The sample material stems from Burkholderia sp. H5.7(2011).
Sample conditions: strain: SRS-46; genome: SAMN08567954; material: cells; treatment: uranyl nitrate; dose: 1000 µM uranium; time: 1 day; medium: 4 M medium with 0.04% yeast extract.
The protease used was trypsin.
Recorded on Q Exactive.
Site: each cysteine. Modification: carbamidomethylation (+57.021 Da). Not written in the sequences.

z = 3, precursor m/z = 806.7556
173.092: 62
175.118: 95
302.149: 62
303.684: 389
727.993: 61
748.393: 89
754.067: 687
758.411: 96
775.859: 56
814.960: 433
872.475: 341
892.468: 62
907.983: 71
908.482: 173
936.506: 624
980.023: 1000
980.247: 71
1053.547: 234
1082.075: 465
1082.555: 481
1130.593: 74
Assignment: GTPGFSGADLANLVNEAALFAARR
Assignment confidence: 90%
Theoretical neutral mass: 2417.2452 Da | Intensity explained: 74% | Bonds covered: 10 of 23 | Observed mass: 2417.245 Da | Order not shown by the fragments: G1-T2, A11-R23
Fragment annotation: y1 = 175.118; int. PGF = 302.149; y22+++ = 754.067; y14++ = 758.411; y15++ = 814.960; y16++ = 872.475; y17++ = 907.983; y18++ = 936.506; y19++ = 980.023; y20++ = 1053.547; y21++ = 1082.075; y22++ = 1130.593